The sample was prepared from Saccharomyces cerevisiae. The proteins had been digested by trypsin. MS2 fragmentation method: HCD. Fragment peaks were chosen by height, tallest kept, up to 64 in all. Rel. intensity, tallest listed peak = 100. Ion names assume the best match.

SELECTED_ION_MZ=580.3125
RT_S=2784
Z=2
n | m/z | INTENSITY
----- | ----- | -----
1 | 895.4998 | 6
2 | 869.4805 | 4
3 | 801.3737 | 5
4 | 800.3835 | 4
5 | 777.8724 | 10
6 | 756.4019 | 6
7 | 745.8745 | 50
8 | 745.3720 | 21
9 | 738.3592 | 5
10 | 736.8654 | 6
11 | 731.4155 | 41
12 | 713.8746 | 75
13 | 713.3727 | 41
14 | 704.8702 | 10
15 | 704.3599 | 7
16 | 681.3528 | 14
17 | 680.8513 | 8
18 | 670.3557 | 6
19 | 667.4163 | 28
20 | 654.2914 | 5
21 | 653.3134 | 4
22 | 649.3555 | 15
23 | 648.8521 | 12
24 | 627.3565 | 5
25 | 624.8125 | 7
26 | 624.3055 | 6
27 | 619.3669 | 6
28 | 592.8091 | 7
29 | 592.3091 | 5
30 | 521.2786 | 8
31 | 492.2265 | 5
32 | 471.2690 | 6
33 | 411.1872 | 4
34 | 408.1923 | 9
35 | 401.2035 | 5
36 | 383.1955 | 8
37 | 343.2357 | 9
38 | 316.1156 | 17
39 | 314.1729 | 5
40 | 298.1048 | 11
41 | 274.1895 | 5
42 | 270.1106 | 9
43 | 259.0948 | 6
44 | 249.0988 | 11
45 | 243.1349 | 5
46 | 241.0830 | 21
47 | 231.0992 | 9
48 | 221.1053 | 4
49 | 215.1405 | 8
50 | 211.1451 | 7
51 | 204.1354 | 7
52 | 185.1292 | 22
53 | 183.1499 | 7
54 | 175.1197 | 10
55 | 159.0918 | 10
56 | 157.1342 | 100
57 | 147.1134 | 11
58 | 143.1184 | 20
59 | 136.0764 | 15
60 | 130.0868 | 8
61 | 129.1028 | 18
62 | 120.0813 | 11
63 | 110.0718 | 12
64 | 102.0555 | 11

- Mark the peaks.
  147.1134 y(1) +K
408.1923 y(3) +M[Oxidation]N
521.2786 y(4) +L
731.4155 y(6) +PL
259.0948 b(2) +EE
316.1156 b(3) +G
129.1028 y(1)-H2O
130.0868 y(1)-NH3
667.4163 y(6)-CH4SO
241.0830 b(2)-H2O
298.1048 b(3)-H2O
411.1872 b(4)-H2O
102.0555 a(1)
231.0992 a(2)

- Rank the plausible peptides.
  EEGIPLLM[Oxidation]NK (good)